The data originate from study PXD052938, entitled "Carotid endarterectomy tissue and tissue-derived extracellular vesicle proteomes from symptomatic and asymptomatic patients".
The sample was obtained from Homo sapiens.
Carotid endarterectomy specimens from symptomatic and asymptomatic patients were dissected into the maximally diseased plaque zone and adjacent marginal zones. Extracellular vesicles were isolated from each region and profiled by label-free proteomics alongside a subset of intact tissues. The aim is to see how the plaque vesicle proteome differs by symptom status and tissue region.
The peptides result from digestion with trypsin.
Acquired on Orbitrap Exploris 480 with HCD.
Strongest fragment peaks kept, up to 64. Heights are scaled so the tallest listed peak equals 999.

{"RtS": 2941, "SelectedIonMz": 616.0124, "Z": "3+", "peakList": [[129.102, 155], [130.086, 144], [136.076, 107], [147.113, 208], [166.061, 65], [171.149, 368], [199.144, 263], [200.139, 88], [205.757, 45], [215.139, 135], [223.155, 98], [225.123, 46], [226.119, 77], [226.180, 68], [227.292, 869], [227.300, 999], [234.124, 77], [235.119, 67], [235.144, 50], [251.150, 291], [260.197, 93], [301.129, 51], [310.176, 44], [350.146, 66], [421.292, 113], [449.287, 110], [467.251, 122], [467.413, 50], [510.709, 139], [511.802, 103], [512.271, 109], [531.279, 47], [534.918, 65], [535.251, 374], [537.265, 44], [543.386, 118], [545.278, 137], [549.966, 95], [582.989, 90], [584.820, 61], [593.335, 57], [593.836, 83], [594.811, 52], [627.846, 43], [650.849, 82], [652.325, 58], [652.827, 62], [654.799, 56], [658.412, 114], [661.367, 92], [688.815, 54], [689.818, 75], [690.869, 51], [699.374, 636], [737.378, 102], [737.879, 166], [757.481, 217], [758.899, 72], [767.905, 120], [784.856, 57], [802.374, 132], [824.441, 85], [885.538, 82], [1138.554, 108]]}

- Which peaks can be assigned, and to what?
  y1 = 147.113, y2 = 260.197, y5 = 543.386, y6 = 658.412, y7 = 757.481, y8 = 885.538, y9²⁺ = 511.802, y10²⁺ = 593.335, y11²⁺ = 650.849, y12²⁺ = 699.374, y13²⁺ = 767.905, y13³⁺ = 512.271, y14³⁺ = 549.966, y15³⁺ = 582.989, b2 = 199.144, b4 = 449.287, b6 = 661.367, b9²⁺ = 545.278, b10²⁺ = 594.811, b11²⁺ = 652.325, b13²⁺ = 737.378, y1-H2O = 129.102, y1-NH3 = 130.086, y10-NH3²⁺ = 584.820, y13-H2O²⁺ = 758.899, a2 = 171.149, a4 = 421.292, int(HPN[+0.9840]) = 350.146, imm(Y) = 136.076, y10²⁺ 13C = 593.836, b11²⁺ 13C = 652.827, b13²⁺ 13C = 737.879

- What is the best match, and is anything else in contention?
  1) VVLHPN[+0.9840]YHQVDIGLIK - 99%